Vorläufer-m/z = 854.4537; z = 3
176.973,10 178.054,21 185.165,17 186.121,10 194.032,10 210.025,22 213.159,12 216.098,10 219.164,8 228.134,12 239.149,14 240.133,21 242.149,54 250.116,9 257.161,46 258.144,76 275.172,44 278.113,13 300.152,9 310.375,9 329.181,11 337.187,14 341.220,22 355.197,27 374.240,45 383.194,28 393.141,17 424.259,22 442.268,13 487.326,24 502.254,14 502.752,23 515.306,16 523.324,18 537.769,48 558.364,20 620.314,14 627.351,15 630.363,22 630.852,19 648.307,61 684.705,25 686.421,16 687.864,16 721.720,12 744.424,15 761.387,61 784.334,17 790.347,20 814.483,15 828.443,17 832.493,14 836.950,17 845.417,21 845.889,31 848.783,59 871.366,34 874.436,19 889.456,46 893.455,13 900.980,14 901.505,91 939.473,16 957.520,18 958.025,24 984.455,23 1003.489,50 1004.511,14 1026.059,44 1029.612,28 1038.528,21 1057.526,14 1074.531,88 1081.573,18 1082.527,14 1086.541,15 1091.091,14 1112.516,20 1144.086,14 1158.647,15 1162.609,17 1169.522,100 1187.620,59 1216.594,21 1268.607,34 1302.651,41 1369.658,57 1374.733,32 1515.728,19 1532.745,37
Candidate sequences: {"[-17.0265]-QASIQHIQNAIDTEKSQQALVQK": "90%"}
Mods: cyclisation to pyroglutamate on the N-terminus
Formula: C109H181N33O38
Monoisotopic mass: 2560.3245 Da
Error: +5.8 ppm
Explained intensity: 60%
From protein: ATP synthase peripheral stalk subunit b, mitochondrial (ATP5PB, P24539)
Taxon: Homo sapiens
Observed mass: 2560.339 Da
Order taken from the database: Q1-I4, Q22-K23
Fragment matches: 901.51 [y8], 1074.53 [b10], 258.14 [y2-NH3], 761.39 [b7], 648.31 [b6], 1187.62 [b11], 848.78 [p-NH3(3+)], 1003.49 [b9], 537.77 [b10(2+)], 889.46 [b8], 257.16 [y2-H2O], 374.24 [y3], 275.17 [y2], 1026.06 [y18(2+)], 1302.65 [b12], 1532.75 [b14], 1374.73 [y12], 383.19 [b4], 1029.61 [y9], 355.20 [a4], 958.03 [y17(2+) 13C], 487.33 [y4], 630.36 [y11(2+)], 558.36 [y5], 1515.73 [b14-NH3], 874.44 [b16(2+)], 1081.57 [y19-NH3(2+)], 957.52 [y17(2+)], 836.95 [y15(2+)], 828.44 [y15-NH3(2+)], 185.17 [int(LV-CO)], 687.86 [y12(2+)], 686.42 [y6], 515.31 [y9(2+)], 814.48 [y7], 1158.65 [y10], 1144.09 [b21(2+)], 900.98 [y16(2+)], 1057.53 [b10-NH3], 620.31 [a6], 502.25 [b9(2+)], 213.16 [int(LV)], 228.13 [int(VQ)], 329.18 [int(SIQ)], 216.10 [int(SQ)]
Apparently also in the isolation window: GALVTVGQLSC[+57.0215]YDQAK (2+), giving 242.15 [b3], 341.22 [b4], 442.27 [b5], 784.33 [y6], 871.37 [y7], 984.46 [y8], 1169.52 [y10]

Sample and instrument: Organisms in this study: Homo sapiens and Mus musculus. Digestion enzyme: trypsin. Mass spectrometer used: Q Exactive.